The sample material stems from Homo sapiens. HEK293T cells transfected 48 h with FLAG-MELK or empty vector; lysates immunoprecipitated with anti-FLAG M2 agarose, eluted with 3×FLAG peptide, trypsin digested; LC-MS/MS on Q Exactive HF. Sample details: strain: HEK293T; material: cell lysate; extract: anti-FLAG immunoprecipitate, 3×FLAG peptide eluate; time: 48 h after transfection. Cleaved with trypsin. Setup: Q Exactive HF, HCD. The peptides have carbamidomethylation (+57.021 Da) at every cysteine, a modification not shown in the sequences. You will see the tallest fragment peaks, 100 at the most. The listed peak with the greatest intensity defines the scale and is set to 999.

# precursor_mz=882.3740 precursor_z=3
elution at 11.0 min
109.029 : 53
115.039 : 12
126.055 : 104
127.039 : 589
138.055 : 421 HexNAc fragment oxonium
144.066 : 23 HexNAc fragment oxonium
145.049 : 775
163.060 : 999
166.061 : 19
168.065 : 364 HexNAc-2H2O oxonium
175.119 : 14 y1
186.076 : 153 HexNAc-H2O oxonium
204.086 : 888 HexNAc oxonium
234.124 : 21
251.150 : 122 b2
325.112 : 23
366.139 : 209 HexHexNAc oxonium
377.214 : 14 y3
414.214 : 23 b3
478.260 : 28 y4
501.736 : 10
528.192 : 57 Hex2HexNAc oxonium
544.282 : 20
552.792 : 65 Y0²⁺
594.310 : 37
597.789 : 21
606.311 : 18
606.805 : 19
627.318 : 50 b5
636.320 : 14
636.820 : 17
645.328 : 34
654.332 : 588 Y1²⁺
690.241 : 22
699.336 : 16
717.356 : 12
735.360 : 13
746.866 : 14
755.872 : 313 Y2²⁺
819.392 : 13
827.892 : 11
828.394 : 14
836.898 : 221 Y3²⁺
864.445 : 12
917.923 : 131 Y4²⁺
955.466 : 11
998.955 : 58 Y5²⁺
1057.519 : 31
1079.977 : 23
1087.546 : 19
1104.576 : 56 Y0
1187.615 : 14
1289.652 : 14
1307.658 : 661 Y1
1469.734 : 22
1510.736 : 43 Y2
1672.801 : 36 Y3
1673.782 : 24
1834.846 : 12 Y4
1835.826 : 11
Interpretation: LHYN[+1540.5285]VTTTR
Match probability: 0.90
Mods: an N-glycan of composition HexNAc2Hex7 on N4
Calculated mass: 2644.1009 Da
Mass error: -0.3 ppm
Backbone bonds with an ion: 5 of 8
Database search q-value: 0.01
Source protein: Maternal embryonic leucine zipper kinase (MELK, Q14680)
Measured neutral mass: 2644.100 Da
Residues the ladder does not order: L1-H2, N4-V5